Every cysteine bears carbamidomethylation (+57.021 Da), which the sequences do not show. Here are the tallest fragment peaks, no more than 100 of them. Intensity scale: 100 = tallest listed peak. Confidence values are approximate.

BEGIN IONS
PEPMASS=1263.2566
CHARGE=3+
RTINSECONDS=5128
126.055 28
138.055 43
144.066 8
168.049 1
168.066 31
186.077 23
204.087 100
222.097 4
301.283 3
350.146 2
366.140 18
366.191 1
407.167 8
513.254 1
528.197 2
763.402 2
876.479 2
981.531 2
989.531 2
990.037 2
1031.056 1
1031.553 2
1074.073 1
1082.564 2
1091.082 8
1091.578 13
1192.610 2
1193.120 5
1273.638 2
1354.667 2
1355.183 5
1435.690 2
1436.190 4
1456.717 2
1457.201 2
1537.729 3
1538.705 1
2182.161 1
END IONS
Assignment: unassigned
Measured neutral mass: 3786.748 Da

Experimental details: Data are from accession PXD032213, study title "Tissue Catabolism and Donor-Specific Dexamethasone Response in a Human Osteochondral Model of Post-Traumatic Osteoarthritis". The sample under study is from Homo sapiens. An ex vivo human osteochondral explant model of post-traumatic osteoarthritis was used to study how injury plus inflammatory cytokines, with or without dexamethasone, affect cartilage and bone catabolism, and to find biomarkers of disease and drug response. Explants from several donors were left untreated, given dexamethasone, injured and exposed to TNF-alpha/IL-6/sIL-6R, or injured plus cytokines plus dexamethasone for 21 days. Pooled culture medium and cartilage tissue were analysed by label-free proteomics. The sample: material: articular cartilage; clinical group: normal (Collins grade 0-1); treatment: no treatment; time: 21 days culture; medium: low-glucose phenol red-free DMEM. Enzyme: trypsin. Tandem mass spectra were obtained on Q Exactive HF-X by means of HCD fragmentation.